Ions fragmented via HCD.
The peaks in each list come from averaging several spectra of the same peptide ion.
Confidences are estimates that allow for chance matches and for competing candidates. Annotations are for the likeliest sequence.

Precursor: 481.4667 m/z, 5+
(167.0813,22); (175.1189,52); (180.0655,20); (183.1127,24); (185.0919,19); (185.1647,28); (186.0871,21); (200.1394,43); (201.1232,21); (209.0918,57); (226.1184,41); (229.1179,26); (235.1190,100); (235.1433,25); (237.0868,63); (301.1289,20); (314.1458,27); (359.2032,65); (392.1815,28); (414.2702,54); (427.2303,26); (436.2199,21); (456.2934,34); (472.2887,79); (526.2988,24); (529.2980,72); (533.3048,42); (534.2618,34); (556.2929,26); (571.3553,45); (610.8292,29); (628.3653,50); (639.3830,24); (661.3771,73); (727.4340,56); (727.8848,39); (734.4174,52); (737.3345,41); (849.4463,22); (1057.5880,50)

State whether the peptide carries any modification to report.
None to report.

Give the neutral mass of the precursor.
Neutral mass: 2402.297 Da; formula: (m/z − 1.00728) × 5.

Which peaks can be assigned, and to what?
661.3771 y5; 529.2980 y9²⁺; 175.1189 y1; 1057.5880 y9; 727.8848 y12²⁺; 610.8292 y10²⁺; 314.1458 b3; 427.2303 b4; 639.3830 b6; 526.2988 b5; 186.0871 b2

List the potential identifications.
GQQLVLVPNPHYPGNKPNFKR
Confidence: almost certain

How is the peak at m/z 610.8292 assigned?
The peak at m/z 610.8292 is y10²⁺: the last 10 residues (YPGNKPNFKR), charge 2+.

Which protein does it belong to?
Probable D,D-dipeptide-binding periplasmic protein DdpA (ddpA, P76128), residues 206 to 226.